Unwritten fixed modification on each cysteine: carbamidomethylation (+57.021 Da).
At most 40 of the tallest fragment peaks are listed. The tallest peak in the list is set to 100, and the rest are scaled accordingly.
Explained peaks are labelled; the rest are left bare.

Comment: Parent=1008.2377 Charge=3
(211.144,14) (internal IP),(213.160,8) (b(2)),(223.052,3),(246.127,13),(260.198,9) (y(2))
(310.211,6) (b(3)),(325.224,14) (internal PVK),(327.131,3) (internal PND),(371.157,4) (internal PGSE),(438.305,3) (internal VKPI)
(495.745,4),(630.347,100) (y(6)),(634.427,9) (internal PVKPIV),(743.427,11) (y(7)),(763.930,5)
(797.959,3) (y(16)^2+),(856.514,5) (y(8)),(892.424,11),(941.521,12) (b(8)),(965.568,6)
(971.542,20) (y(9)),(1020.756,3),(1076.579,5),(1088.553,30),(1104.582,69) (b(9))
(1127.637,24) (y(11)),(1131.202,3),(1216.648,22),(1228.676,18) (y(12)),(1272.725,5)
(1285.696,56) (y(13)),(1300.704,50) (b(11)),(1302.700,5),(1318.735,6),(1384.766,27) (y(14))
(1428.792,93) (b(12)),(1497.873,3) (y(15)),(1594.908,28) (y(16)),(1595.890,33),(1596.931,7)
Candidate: VIPNDRVFYPVKPIVGTGVDILPGSELK
Estimated confidence: firm
Other contenders: nothing close
Mods: none | Elemental formula: C141H228N34O39 | Backbone bonds with an ion: 16 of 27 | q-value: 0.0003 | Organism: Nitrososphaera viennensis

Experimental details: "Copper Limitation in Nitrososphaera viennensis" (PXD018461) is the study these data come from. The sample under study is from Nitrososphaera viennensis EN76. Recorded for this sample: strain: EN76; material: cells; treatment: copper limitation (TETA chelator); time: 13 days; extract: TRIzol protein extract. Digested with trypsin. Data were collected on Q Exactive Plus. Fragment m/z values are singly charged equivalents where a charge could be assigned, and as recorded otherwise.